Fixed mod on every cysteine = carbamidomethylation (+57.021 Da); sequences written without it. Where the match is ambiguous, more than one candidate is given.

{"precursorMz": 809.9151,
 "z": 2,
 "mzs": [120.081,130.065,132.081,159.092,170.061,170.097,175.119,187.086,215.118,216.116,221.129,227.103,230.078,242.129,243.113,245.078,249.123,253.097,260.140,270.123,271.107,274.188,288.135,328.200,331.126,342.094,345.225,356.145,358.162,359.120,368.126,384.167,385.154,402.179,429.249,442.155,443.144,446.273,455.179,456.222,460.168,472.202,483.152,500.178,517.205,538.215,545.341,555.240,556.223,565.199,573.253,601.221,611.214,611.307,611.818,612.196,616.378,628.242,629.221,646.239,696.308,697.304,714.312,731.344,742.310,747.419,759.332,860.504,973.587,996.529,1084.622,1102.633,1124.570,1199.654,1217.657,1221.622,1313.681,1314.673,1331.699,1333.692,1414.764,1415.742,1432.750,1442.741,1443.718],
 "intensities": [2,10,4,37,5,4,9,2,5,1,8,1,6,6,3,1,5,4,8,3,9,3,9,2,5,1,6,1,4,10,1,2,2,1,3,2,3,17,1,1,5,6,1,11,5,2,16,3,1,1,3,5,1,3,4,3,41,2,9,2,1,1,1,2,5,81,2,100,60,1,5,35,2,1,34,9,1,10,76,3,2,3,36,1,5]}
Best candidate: WTNDELLMAVTAVR, probability 0.99
Mods: none; Calculated mass: 1617.8185 Da; Precursor mass error: -1.7 ppm; Cleavages seen: 13 of 13; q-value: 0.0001; Species: Trichoplusia ni; Neutral mass: 1617.816 Da
Assigned peaks: 159.092 W immonium, 175.119 y1+, 230.078 internal ND, 245.078 internal DE, 260.140 a2+, 270.123 b2-H2O+, 274.188 y2+, 288.135 b2+, 328.200 y3-NH3+, 331.126 internal TND, 345.225 y3+, 358.162 internal DEL, 359.120 internal NDE, 384.167 b3-H2O+, 385.154 b3-NH3+, 402.179 b3+, 429.249 y4-NH3+, 446.273 y4+, 460.168 internal TNDE, 472.202 internal NDEL, 500.178 b4-NH3+, 517.205 b4+, 545.341 y5+, 616.378 y6+, 628.242 b5-H2O+, 629.221 b5-NH3+, 742.310 b6-NH3+, 747.419 y7+, 759.332 b6+, 860.504 y8+, 973.587 y9+, 1084.622 y10-H2O+, 1102.633 y10+, 1199.654 y11-H2O+, 1217.657 y11+, 1313.681 y12-H2O+, 1314.673 y12-NH3+, 1331.699 y12+, 1432.750 y13+

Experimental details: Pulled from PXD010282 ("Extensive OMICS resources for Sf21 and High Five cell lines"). Species listed for the study: Spodoptera frugiperda and Trichoplusia ni. The sample: strain: High Five; material: cells; extract: tryptic peptides, high pH reversed-phase prefractionated; method: MaxQuant Andromeda peak list, HCD FTMS. Proteolytic enzyme: trypsin. Fragment peaks have been charge-reduced to 1+ wherever their charge could be determined.